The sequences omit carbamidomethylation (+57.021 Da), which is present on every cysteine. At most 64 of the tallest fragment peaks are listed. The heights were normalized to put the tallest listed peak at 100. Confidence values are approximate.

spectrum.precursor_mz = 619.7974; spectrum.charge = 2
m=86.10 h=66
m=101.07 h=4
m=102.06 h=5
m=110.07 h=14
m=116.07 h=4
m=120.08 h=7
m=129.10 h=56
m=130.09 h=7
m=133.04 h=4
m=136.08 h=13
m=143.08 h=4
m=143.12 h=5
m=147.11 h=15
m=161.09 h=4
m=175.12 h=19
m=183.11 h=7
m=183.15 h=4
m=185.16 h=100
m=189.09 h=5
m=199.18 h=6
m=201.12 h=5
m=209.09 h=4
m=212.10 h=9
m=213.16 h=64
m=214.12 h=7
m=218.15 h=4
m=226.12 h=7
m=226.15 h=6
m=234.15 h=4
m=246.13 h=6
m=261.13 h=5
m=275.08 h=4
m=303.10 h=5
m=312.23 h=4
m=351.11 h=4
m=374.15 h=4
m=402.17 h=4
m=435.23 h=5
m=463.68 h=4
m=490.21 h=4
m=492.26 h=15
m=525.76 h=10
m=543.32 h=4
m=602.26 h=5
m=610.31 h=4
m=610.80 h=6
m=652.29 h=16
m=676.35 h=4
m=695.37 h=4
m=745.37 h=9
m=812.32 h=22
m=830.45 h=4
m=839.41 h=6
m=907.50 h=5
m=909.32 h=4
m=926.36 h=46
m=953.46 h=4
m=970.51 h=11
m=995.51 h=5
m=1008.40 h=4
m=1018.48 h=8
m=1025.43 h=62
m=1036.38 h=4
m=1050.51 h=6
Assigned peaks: 175.12 is y1; 435.23 is y3; 492.26 is y4; 652.29 is y5; 812.32 is y6; 926.36 is y7; 463.68 is y7++; 1025.43 is y8; 213.16 is b2; 312.23 is b3; 909.32 is y7-NH3; 1008.40 is y8-NH3; 185.16 is a2; 214.12 is VN internal; 275.08 is NC internal; 374.15 is VNC internal; 86.10 is immonium L/I; 133.04 is immonium C(cam); 136.08 is immonium Y
Sequence: VIVNCCGPYR isolated at M+1, fairly high
Modified residues: only the fixed ones | Formula: C52H84N16O15S2 | Matched intensity: 60% | Bonds covered: 7 of 9 | Observed mass: 1237.580 Da (M+1 peak) | Order not fixed by the main ion series: V1-I2, P8-Y9
Apparently also in the isolation window: STPNYATLDEK (2+), giving 147.11 is y1; 189.09 is b2; 676.35 is y6; 839.41 is y7; 953.46 is y8; 1050.51 is y9

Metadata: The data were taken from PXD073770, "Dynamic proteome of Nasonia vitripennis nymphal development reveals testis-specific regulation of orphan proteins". The biological material was derived from Nasonia vitripennis. The enzyme used for digestion was trypsin. Acquisition instrument: Q Exactive HF.